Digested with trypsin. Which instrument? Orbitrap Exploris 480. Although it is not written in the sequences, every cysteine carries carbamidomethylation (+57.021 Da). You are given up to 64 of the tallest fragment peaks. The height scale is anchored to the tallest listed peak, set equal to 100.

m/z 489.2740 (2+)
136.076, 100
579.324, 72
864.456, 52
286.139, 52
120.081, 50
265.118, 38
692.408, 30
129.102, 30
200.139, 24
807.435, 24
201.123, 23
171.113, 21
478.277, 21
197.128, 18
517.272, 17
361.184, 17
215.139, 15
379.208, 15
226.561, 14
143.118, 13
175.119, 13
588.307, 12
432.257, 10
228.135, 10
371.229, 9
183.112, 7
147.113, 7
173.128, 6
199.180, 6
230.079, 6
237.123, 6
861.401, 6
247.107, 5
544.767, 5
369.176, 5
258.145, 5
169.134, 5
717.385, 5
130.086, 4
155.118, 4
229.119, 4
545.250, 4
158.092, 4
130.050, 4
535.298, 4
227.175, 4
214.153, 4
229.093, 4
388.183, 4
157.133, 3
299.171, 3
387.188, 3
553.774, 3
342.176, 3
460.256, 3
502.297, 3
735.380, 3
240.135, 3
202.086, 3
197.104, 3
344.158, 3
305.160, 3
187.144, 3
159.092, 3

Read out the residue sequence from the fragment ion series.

Neutral precursor mass: 976.533 Da, from m/z 489.2740 at charge 2+.

Reading from the C-terminal end, the y series starts at water plus a proton (19.018):
y? 379.208: +360.190 = an open gap
y? 478.277: +99.069 = V
y? 579.324: +101.047 = T
y? 692.408: +113.084 = L/I
y? 807.435: +115.027 = D
y? 864.456: +57.021 = G
From the last y ion to the whole peptide (MH+): 113.08 = L/I

b ions in order from the N-terminus, measured from a proton (1.007):
b2 171.113: +170.106 = a gap that may be A + V, or G + L/I (this step gives no order)
b3 286.139: +115.026 = D

The steps fix LGDLTV[360.190 Da], where a mass stands for residues that they leave open. Leu and Ile weigh the same, so both are written L.

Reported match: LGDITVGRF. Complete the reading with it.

360.190: GRF, 360.191 by calculation
Whole peptide: calculated 976.534 Da, measured 976.533.

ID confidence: 0.99
Explained peaks: [(579.324, "y5"), (864.456, "y8"), (286.139, "b3"), (120.081, "imm. F"), (692.408, "y6"), (807.435, "y7"), (201.123, "int TV"), (171.113, "b2"), (478.277, "y4"), (197.128, "int IT-18"), (215.139, "int IT"), (379.208, "y3"), (143.118, "a2"), (371.229, "int ITVG"), (183.112, "int TV-18"), (173.128, "int TV-28"), (258.145, "a3"), (229.119, "int DI"), (387.188, "int GDIT"), (305.160, "y2-17"), (187.144, "int IT-28")]